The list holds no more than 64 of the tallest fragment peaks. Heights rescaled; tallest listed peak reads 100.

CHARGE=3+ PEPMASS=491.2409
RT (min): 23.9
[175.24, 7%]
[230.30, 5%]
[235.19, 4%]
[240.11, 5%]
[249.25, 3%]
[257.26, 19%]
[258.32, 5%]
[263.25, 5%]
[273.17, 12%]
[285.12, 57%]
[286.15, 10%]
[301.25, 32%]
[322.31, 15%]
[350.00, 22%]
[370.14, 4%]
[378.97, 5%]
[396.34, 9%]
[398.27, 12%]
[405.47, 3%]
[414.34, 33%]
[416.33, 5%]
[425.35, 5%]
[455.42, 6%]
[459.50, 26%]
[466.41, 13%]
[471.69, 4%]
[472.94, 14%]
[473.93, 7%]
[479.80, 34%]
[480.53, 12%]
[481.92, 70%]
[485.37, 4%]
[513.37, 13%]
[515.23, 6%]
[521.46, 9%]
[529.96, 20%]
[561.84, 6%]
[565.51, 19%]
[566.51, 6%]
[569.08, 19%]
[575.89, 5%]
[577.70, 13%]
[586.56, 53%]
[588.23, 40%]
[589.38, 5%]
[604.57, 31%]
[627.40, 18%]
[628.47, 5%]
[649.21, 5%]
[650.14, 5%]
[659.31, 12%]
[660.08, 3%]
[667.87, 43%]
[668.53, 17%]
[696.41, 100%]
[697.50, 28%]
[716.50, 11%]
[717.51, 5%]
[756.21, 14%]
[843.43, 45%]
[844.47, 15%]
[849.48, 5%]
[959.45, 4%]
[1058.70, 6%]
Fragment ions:
175.24 y1
322.31 y2
459.50 y3
230.30 y3 2+
588.23 y4
716.50 y5
959.45 y7
480.53 y7 2+
1058.70 y8
529.96 y8 2+
586.56 y9 2+
667.87 y10 2+
301.25 b2
414.34 b3
513.37 b4
257.26 b4 2+
627.40 b5
378.97 b6 2+
575.89 b9 2+
350.00 y5-H2O 2+
396.34 b3-H2O
273.17 a2
589.38 y4 isotope
628.47 b5 isotope
717.51 y5 isotope
Interpretation: HYIVNEQEHFR
Posterior probability: 0.99
Other candidates: none
Elemental formula: C66H94N20O19; Calculated monoisotopic mass: 1470.7004 Da; Precursor error: +0.3 ppm; Matched intensity: 40%; Bond coverage: 10 of 10; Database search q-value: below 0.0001; Precursor neutral mass: 1470.701 Da; Order not fixed by the main ion series: none

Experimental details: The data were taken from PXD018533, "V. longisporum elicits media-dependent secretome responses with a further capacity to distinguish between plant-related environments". In terms of species, the sample is from Verticillium longisporum. Sample details: strain: Vl43; material: culture supernatant (exoproteome); medium: simulated xylem medium; time: 4 days in test medium after 4 days pre-culture. Proteolysis was carried out with trypsin. Which instrument and fragmentation? LTQ Orbitrap Velos and CID. The fragment scans are low resolution (about ±0.5 m/z).